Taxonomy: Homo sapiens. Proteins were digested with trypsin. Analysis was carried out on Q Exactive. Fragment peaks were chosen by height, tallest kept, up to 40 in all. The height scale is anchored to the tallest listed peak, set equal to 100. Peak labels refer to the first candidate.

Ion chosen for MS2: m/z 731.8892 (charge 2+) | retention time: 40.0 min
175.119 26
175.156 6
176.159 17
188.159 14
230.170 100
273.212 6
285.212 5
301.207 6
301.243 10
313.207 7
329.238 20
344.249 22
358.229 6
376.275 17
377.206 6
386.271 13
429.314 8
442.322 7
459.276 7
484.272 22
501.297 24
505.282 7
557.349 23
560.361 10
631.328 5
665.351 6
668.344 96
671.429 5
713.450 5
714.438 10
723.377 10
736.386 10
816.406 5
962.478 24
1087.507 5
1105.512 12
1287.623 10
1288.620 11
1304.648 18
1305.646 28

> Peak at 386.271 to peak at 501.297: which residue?
Spacing 115.026 -> aspartate (D), residue mass 115.027.

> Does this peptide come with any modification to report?
Yes (a TMT 6/10/11-plex tag on the N-terminus, carbamidomethylation on C6 and a TMT 6/10/11-plex tag on K8).

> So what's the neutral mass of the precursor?
Multiplying (m/z − 1.00728) by 2 gives a neutral mass of 1461.764 Da.

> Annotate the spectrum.
y1 at 376.28; y3 at 665.35; y4 at 736.39; y6 at 962.48; b1 at 386.27; b2 at 501.30; b7 at 1087.51; b2-NH3 at 484.27; precursor-NH3++ at 723.38; intact tag at 230.17

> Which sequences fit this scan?
1) (+229.16)-RDPEAC(+57.02)EK(+229.16): 0.99

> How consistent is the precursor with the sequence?
We calculate m/z 731.8899, so the error is -0.9 ppm.

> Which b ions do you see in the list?
b1, b2 and b7.

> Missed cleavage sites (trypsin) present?
The count is 1, after R1.

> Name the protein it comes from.
Transducin beta-like protein 3 (TBL3, Q12788), residues 691 to 698.